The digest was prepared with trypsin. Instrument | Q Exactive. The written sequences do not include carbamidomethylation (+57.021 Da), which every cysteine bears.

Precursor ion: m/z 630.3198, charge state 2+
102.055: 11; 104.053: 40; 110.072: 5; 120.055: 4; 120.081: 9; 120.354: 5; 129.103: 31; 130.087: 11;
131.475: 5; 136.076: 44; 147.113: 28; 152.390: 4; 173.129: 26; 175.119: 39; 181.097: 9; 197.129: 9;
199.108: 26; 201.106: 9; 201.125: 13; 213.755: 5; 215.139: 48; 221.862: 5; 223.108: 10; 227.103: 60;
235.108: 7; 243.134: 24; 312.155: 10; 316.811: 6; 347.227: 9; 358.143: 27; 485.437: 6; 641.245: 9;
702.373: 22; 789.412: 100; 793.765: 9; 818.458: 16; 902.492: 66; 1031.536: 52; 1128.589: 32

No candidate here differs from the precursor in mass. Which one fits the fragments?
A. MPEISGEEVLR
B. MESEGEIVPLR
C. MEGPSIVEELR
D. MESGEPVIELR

The peptide is MPEISGEEVLR (A).

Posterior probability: 0.99
Ion assignments: 102.055 [Imm-E]; 104.053 [Imm-M]; 173.129 [int. IS-CO]; 175.119 [y1]; 199.108 [int. PE-CO]; 201.106 [a2]; 201.125 [int. IS]; 215.139 [int. EI-CO]; 227.103 [int. PE]; 243.134 [int. EI]; 358.143 [b3]; 702.373 [y6]; 789.412 [y7]; 902.492 [y8]; 1031.536 [y9]; 1128.589 [y10]